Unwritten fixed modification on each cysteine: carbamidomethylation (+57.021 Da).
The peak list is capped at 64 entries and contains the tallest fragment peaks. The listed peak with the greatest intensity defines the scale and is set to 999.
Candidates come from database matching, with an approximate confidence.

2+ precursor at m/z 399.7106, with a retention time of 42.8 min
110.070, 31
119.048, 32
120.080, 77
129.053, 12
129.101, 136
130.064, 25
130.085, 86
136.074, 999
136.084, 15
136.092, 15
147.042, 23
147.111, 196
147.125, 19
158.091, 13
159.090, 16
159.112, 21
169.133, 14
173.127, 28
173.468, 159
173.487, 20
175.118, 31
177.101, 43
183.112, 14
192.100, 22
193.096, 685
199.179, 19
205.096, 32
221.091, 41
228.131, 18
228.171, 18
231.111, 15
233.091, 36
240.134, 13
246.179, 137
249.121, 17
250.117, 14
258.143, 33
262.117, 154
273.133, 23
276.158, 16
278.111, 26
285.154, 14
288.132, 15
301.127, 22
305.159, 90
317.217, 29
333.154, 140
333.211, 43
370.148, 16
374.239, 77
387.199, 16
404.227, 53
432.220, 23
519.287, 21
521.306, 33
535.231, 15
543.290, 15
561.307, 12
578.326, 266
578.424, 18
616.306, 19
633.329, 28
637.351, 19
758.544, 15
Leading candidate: GYGFGAVK, probability 99%
Chemical formula: C38H55N9O10 | Calculated monoisotopic mass: 797.4072 Da | Precursor mass error: -0.7 ppm | Matched intensity: 75% | Backbone bonds with an ion: 6 of 7 | Neutral mass: 797.407 Da
Fragment annotation: imm F = 120.080; y1-H2O = 129.101; y1-NH3 = 130.085; imm Y = 136.074; y1 = 147.111; int(GF-CO) = 177.101; a2 = 193.096; int(GF) = 205.096; b2 = 221.091; int(GAV) = 228.131; y2-H2O = 228.171; y2 = 246.179; a3 = 250.117; int(GFG) = 262.117; b3 = 278.111; y3 = 317.217; int(GFGA) = 333.154; y4 = 374.239; y5 = 521.306; b6-H2O = 535.231; y6-NH3 = 561.307; y6 = 578.326

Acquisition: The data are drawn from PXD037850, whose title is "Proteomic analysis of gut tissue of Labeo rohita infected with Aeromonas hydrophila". The origin of the sample is Labeo rohita. The sample: material: intestine tissue; treatment: vehicle (PBS injection); time: 48 hours post infection. The proteins underwent trypsin digestion. Spectra were acquired by HCD fragmentation; the instrument was Orbitrap Fusion.